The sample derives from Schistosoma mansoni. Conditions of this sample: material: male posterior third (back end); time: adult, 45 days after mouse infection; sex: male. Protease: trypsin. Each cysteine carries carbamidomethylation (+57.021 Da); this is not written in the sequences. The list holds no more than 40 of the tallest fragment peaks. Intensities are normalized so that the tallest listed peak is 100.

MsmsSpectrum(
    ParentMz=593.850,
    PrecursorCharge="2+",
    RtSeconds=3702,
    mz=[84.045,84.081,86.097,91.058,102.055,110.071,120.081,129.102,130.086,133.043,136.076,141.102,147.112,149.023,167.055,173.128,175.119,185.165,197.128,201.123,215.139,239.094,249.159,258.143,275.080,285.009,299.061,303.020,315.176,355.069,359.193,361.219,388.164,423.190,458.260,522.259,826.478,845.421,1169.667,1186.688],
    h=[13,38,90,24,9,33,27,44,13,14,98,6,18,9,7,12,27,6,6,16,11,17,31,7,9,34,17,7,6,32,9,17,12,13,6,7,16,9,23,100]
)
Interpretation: RALSIGIDSVR (toss-up)
Assigned peaks:
86.097 immonium L/I
175.119 y1
361.219 y3
826.478 b8
1186.688 prec